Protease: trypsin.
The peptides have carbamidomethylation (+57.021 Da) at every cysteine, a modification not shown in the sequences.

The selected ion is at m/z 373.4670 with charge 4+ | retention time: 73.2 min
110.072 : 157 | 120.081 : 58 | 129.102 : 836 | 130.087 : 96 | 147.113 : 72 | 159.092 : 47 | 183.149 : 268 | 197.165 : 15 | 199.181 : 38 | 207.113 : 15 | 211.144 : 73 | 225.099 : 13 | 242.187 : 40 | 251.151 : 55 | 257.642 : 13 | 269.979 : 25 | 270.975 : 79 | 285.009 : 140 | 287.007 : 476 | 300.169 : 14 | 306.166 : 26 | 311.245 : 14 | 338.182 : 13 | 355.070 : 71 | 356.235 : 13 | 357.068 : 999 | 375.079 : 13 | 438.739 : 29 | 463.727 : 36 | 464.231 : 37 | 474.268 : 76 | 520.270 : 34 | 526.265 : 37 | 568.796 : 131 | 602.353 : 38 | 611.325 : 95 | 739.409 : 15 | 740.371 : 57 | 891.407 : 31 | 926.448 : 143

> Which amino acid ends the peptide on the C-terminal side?
Lysine (K)

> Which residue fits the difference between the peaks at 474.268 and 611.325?
The gap amounts to 137.057; the matching residue is histidine (H) at residue mass 137.059.

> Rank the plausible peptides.
LLKPIWEHGGNVK - 0.99

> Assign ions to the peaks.
y1 at 147.113 | y5 at 474.268 | y6 at 611.325 | y6 2+ at 306.166 | y7 at 740.371 | y8 at 926.448 | y8 2+ at 463.727 | y9 2+ at 520.270 | y10 2+ at 568.796 | y1-H2O at 129.102 | y1-NH3 at 130.087 | a2 at 199.181 | internal-PIWE at 526.265 | imm(H) at 110.072 | imm(W) at 159.092 | y8 2+ 13C at 464.231

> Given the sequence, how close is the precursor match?
The error is -1.1 ppm relative to the theoretical m/z of 373.4674.

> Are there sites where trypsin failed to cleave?
No site was missed.

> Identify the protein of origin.
ABC transporter permease (HGK51_01540, A0ABD7CB58, Helicobacter pylori), residues 51 to 63; the same sequence is also encoded elsewhere (other genes: 2).